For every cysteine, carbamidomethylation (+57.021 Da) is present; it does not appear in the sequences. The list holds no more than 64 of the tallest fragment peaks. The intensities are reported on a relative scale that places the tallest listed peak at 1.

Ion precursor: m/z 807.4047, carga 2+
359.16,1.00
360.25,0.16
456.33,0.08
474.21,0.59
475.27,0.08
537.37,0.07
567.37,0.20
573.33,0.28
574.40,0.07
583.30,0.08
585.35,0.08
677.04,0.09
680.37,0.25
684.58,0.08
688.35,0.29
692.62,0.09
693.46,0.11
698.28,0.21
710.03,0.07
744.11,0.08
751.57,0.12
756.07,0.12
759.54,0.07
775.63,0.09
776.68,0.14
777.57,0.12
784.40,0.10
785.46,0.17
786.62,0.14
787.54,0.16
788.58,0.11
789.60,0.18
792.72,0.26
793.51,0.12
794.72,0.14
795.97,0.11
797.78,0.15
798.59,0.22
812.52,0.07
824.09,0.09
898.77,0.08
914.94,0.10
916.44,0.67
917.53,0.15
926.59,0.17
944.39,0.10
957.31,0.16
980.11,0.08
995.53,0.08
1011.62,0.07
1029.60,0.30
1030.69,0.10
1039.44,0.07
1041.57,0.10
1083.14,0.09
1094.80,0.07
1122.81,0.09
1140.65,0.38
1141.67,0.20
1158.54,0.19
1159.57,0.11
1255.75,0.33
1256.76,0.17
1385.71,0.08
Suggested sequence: EVVQELLDDVDPSR (firm, 99%)
Formula: C68H112N18O27 | Calculated mass: 1612.7944 Da | Error: +0.3 ppm | Organism: Trypanosoma brucei | Residues whose order the peaks leave open: E1-V2, V3-Q4, L7-D8, P12-R14
Peak assignments: y3 359.16; y3 iso1 360.25; y4 474.21; y4 iso1 475.27; b5-H2O 567.37; y5 573.33; y5 iso1 574.40; b5 585.35; b6-H2O 680.37; y6 688.35; y12++ 693.46; b6 698.28; prec-H2O++ 798.59; y8 916.44; y8 iso1 917.53; b8 926.59; y9-H2O 1011.62; y9 1029.60; y9 iso1 1030.69; b9 1041.57; b10 1140.65; b10 iso1 1141.67; y10 1158.54; y10 iso1 1159.57; b11 1255.75; b11 iso1 1256.76; y12 1385.71

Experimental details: This one is from Trypanosoma brucei brucei TREU927. Sample details: strain: TREU927; material: affinity-purified mitoribosomal small subunit assembly intermediate. The protease used was trypsin. Run on LTQ Orbitrap Elite. MS2 resolution: low (0.5 m/z tolerance).